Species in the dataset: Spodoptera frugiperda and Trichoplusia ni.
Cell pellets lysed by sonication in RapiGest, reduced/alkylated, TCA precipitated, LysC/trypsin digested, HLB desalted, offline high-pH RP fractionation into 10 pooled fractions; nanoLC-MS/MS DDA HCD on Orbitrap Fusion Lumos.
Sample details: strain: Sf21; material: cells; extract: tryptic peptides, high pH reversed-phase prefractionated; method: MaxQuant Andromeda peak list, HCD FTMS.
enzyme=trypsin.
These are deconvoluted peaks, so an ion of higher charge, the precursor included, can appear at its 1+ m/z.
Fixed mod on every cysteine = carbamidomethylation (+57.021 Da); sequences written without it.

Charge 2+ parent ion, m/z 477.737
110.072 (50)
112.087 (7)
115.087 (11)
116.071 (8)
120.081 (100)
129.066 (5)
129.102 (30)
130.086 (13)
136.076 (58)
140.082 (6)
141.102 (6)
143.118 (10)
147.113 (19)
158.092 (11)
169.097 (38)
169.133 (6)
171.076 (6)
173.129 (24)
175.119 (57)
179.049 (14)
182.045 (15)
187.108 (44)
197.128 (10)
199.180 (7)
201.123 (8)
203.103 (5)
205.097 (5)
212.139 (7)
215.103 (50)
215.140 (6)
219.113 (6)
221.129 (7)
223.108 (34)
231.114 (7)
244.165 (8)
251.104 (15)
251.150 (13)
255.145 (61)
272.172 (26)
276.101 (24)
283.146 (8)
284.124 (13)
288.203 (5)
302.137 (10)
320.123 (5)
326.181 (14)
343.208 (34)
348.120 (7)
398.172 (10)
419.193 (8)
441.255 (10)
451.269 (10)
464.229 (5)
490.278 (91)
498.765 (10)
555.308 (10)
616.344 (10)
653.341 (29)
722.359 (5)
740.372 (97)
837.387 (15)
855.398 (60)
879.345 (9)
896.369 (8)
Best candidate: VDSYFAPR - 99%
PTMs: none | Formula: C44H63N11O13 | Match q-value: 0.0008 | Order taken from the database: none
Annotation: F immonium (120.081), y6 (740.372), y4 (490.278), y2-NH3 (255.145), y7 (855.398), Y immonium (136.076), y1 (175.119), b2 (215.103), a2 (187.108), internal-AP (169.097), y3 (343.208), internal-SY-CO (223.108), y5 (653.341), y2 (272.172), y7-H2O (837.387), internal-SY (251.104), y3-NH3 (326.181), b3-H2O (284.124), y1-NH3 (158.092), internal-SYF (398.172), b3 (302.137), R-NH3 immonium (112.087), internal-FA (219.113), internal-AP-CO (141.102), y6-H2O (722.359)